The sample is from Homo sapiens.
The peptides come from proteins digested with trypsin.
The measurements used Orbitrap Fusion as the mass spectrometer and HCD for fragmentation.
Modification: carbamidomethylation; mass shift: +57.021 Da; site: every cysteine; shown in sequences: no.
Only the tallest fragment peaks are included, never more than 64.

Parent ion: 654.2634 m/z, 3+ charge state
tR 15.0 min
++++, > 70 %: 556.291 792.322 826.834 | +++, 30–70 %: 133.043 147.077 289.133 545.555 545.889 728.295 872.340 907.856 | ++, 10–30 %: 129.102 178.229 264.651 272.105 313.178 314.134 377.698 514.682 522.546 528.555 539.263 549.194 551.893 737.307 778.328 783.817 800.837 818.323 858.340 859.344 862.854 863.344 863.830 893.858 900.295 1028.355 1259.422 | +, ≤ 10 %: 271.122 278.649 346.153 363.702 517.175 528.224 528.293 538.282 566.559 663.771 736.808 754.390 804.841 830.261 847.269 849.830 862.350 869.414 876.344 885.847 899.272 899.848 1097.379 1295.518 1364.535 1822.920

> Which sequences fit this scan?
CKGPLPTDCCHEQCAAG (0.99)

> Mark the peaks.
  147.077 y2
  289.133 b2
  346.153 b3
  556.291 b5
  278.649 b5++
  754.390 b7
  377.698 b7++
  869.414 b8
  663.771 b11++
  728.295 b12++
  792.322 b13++
  872.340 b14++
  907.856 b15++
  271.122 b2-H2O
  272.105 b2-NH3
  538.282 b5-H2O
  539.263 b5-NH3
  783.817 b13-NH3++
  863.830 b14-NH3++
  133.043 a1
  528.293 a5
  314.134 internal PTD

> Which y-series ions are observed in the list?
y2.

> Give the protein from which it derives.
Receptor tyrosine-protein kinase erbB-2 (ERBB2, P04626), residues 227 to 243.

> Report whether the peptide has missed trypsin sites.
Cleavage was missed after K2, for a total of 1.

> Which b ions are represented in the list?
b2, b3, b5, b7, b8, b11, b12, b13, b14 and b15.